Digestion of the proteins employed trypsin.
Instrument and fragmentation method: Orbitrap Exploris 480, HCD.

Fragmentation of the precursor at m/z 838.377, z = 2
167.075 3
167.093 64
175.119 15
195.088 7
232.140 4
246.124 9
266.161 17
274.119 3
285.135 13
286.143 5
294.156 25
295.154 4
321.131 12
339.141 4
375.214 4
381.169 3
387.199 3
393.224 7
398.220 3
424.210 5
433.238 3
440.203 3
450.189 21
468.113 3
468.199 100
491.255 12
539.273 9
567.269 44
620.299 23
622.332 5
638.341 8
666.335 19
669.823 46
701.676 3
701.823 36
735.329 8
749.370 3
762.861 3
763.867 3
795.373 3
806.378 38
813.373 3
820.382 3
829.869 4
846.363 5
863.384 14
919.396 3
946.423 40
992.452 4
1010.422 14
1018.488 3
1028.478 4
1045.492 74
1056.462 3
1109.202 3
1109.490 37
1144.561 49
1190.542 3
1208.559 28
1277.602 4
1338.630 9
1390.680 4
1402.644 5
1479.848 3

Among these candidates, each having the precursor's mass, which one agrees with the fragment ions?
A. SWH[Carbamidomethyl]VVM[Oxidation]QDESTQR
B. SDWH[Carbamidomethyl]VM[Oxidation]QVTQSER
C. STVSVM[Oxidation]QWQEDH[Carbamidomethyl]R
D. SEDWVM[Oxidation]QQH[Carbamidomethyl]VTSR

A - SWH[Carbamidomethyl]VVM[Oxidation]QDESTQR. The b and y ion matches total 16 for A, 4 for B, 1 for C and 1 for D.

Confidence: strong
Peaks accounted for:
| m/z | ion |
|---|---|
| 175.119 | y1 |
| 246.124 | a2 |
| 266.161 | H[Carbamidomethyl]V-CO internal |
| 274.119 | b2 |
| 294.156 | H[Carbamidomethyl]V internal |
| 381.169 | WH[Carbamidomethyl] internal |
| 387.199 | y3-NH3 |
| 393.224 | H[Carbamidomethyl]VV internal |
| 440.203 | a3 |
| 450.189 | b3-H2O |
| 468.199 | b3 |
| 491.255 | y4 |
| 539.273 | a4 |
| 567.269 | b4 |
| 620.299 | y5 |
| 638.341 | a5 |
| 666.335 | b5 |
| 669.823 | y11-CH4SO²⁺ |
| 701.823 | y11²⁺ |
| 735.329 | y6 |
| 749.370 | b6-CH4SO |
| 806.378 | precursor-CH4SO²⁺ |
| 813.373 | b6 |
| 829.869 | precursor-NH3²⁺ |
| 846.363 | y7-NH3 |
| 863.384 | y7 |
| 946.423 | y8-CH4SO |
| 992.452 | b8-CH4SO |
| 1010.422 | y8 |
| 1045.492 | y9-CH4SO |
| 1056.462 | b8 |
| 1109.490 | y9 |
| 1144.561 | y10-CH4SO |
| 1190.542 | y10-H2O |
| 1208.559 | y10 |
| 1402.644 | y11 |